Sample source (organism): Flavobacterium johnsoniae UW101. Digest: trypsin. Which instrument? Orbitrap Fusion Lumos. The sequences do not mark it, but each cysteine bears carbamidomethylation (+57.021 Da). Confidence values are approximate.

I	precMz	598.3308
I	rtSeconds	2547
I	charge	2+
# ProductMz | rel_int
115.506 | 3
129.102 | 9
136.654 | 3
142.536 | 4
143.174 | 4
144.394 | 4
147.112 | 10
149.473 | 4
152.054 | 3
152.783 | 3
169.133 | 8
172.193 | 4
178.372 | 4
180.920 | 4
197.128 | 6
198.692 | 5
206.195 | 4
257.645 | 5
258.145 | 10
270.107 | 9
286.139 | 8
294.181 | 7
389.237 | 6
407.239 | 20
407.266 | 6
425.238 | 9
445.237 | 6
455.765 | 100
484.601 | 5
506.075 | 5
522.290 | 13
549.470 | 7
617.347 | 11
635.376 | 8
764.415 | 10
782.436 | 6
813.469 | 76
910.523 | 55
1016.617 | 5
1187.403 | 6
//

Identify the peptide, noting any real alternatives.
1. GDLPPVLDIEK (prob. 99%)

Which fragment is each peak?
[(147.112, "y1"), (389.237, "y3"), (617.347, "y5"), (813.469, "y7"), (407.239, "y7²⁺"), (910.523, "y8"), (455.765, "y8²⁺"), (286.139, "b3"), (129.102, "y1-H2O"), (258.145, "a3"), (169.133, "internal-PV-CO"), (197.128, "internal-PV"), (294.181, "internal-PPV"), (407.266, "internal-LPPV"), (425.238, "internal-PVLD"), (522.290, "internal-PPVLD"), (635.376, "internal-PPVLDI")]

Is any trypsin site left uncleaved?
None.

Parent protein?
Lysozyme-like protein Glycoside hydrolase family 25 (Fjoh_0286, A5FN92), residues 166 to 176.

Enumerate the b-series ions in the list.
b3.